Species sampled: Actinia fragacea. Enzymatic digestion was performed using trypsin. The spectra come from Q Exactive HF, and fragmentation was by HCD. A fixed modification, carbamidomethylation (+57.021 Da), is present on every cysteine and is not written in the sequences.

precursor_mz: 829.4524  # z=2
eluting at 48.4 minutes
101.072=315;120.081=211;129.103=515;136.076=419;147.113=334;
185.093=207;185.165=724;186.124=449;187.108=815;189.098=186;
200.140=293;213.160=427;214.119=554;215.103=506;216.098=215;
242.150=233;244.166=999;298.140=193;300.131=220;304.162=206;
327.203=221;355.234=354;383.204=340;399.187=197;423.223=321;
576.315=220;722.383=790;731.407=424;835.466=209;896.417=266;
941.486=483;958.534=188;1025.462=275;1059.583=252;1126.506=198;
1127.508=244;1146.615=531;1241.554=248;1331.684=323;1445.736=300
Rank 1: IVNGQSTQVSWTLPK, near certain
Mods: none; Calculated mass: 1656.8835 Da; Share of listed intensity explained: 40%; Cleavages seen: 8 of 14; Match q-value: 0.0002; Protein: Sushi, von Willebrand factor type A, EGF and pentraxin domain-containing protein 1-like (LOC116291852, A0A6P8HQJ9); Position in protein: 749-763
Ion assignments:
101.072=315 = Q immonium;120.081=211 = none;129.103=515 = y1-H2O+;136.076=419 = none;147.113=334 = y1+;
185.093=207 = none;185.165=724 = a2+;186.124=449 = none;187.108=815 = none;189.098=186 = none;
200.140=293 = none;213.160=427 = b2+;214.119=554 = none;215.103=506 = none;216.098=215 = none;
242.150=233 = none;244.166=999 = y2+;298.140=193 = none;300.131=220 = int(NGQ);304.162=206 = none;
327.203=221 = b3+;355.234=354 = none;383.204=340 = none;399.187=197 = none;423.223=321 = none;
576.315=220 = none;722.383=790 = none;731.407=424 = y6+;835.466=209 = none;896.417=266 = none;
941.486=483 = none;958.534=188 = y8+;1025.462=275 = none;1059.583=252 = y9+;1126.506=198 = none;
1127.508=244 = none;1146.615=531 = y10+;1241.554=248 = none;1331.684=323 = y12+;1445.736=300 = y13+